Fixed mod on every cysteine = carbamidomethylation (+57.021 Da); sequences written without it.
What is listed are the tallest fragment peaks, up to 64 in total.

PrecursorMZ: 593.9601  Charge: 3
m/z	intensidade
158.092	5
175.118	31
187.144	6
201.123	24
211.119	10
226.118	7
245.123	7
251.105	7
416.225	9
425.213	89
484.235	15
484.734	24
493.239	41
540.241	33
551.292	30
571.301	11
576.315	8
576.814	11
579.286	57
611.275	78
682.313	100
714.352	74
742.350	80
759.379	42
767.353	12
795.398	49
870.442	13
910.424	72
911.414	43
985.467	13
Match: ARTSYYKDLAADYSR
Est. probability: 0.99
Mods: none | Formula: C78H118N22O26 | Precursor mass error: -0.2 ppm | Bonds covered: 10 of 14 | Order not shown by the fragments: A1-S4, Y13-S14
Labelled peaks: 158.092 is y1-NH3, 175.118 is y1, 211.119 is b2-NH3, 245.123 is y2-NH3, 416.225 is b4, 425.213 is y3, 484.235 is b8-H2O++, 493.239 is b8++, 540.241 is y4, 551.292 is a5, 579.286 is b5, 611.275 is y5, 682.313 is y6, 714.352 is a6, 742.350 is b6, 795.398 is y7, 870.442 is b7, 910.424 is y8, 985.467 is b8

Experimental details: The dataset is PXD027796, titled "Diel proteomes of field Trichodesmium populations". Conditions of this sample: organism: Trichodesmium; material: colonies of mixed morphology; setting: open ocean surface, subtropical Atlantic; extract: SDS protein extract, tryptic digest. Protease for the digest: trypsin. Measurements were performed with Q Exactive HF as the instrument.